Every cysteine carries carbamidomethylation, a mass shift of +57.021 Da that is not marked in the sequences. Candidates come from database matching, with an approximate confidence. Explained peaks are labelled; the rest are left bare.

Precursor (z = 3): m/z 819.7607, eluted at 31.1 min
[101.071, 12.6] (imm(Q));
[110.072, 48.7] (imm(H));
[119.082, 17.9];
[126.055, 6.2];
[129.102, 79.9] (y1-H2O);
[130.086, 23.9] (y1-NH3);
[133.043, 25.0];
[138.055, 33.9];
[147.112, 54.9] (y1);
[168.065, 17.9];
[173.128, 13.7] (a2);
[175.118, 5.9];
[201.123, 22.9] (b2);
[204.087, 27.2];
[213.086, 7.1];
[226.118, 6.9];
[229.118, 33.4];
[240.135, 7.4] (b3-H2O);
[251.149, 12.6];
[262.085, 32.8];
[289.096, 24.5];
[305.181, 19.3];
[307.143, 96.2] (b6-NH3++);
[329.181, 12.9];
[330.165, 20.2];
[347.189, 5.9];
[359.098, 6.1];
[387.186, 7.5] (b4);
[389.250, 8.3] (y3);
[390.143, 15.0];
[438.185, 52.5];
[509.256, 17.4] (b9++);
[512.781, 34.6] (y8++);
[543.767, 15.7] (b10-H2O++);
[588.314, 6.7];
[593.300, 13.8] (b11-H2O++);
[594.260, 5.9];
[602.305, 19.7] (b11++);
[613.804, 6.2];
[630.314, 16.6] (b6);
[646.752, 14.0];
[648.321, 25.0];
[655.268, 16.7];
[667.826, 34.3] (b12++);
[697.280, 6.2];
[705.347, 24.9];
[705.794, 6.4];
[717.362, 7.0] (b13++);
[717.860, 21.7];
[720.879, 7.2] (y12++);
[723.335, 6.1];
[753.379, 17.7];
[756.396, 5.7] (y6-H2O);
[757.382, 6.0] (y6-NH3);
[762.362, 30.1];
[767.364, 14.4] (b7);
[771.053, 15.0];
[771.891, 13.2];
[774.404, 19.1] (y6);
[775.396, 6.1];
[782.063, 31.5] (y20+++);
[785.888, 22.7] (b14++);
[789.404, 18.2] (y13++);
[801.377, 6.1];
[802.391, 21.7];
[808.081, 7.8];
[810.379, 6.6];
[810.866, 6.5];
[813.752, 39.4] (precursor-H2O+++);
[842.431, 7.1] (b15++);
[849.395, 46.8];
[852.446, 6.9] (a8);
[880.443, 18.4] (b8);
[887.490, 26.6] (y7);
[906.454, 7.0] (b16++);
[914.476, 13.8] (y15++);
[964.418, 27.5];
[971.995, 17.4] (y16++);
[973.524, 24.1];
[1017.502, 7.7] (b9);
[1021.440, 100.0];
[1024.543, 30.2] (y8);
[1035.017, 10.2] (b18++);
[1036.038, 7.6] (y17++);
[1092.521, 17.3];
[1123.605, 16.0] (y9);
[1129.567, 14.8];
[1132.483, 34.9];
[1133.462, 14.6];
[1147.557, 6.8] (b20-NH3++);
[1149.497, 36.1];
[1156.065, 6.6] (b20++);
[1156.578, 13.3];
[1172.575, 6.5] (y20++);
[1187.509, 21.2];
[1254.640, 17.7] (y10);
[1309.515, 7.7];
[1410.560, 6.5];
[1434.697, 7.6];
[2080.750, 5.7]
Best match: LSGEKDHLHSVMVHLQQENKK, probability 0.99
Calculated monoisotopic mass: 2456.2594 Da; Precursor mass error: +0.3 ppm; Intensity explained: 47%; Source protein: Polyamine-modulated factor 1-binding protein 1 (PMFBP1, Q8TBY8); Precursor neutral mass: 2456.260 Da

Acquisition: Organism: Homo sapiens. The protease used was trypsin. Fragmentation = HCD.